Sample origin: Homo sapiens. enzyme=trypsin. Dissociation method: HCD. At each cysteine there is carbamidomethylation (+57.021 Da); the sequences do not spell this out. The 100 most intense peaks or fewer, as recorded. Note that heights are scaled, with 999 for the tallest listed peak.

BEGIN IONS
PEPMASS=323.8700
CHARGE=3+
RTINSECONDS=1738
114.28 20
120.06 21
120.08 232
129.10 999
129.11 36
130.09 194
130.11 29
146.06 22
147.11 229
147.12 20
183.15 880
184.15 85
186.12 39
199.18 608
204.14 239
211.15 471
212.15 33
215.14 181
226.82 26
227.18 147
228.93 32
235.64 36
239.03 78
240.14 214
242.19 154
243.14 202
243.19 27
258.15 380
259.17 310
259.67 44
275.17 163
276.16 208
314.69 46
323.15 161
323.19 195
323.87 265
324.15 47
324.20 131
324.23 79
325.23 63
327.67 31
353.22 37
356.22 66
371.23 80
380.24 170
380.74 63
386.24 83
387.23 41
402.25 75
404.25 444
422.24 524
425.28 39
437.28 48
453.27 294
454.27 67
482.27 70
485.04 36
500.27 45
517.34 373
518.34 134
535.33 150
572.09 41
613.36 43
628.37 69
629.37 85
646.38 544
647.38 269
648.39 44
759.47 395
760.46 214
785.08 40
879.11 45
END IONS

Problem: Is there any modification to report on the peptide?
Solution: No.

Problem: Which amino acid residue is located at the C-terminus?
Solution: Lysine, written K.

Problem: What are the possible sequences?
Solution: PILELKEK, fairly high

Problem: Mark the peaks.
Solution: 129.10 (y1-H2O), 130.09 (y1-NH3), 130.11 (y1-H2O iso1), 147.11 (y1), 183.15 (a2), 184.15 (a2 iso1), 199.18 (int IL-CO), 211.15 (b2), 212.15 (b2 iso1), 215.14 (int LE-CO), 227.18 (int IL), 242.19 (int LK), 243.14 (int LE), 258.15 (y2-H2O), 259.17 (y4++), 259.67 (y4++ iso1), 276.16 (y2), 314.69 (y5-H2O++), 323.87 (p+++), 356.22 (int ILE), 371.23 (y6-H2O++), 380.24 (y6++), 380.74 (y6++ iso1), 386.24 (y3-H2O), 387.23 (y3-NH3), 404.25 (y3), 425.28 (a4), 453.27 (b4), 454.27 (b4 iso1), 500.27 (int ELKE), 517.34 (y4), 518.34 (y4 iso1), 628.37 (y5-H2O), 646.38 (y5), 647.38 (y5 iso1), 648.39 (y5 iso2), 759.47 (y6), 760.46 (y6 iso1)

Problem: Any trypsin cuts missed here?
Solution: 1: after K6.

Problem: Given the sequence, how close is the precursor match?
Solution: The theoretical value, m/z 323.8708, yields a relative error of -2.5 ppm.

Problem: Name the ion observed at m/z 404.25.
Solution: mz=404.25; ion=y3; description=the last 3 residues (KEK), charge 1+

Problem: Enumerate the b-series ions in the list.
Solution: b2 and b4.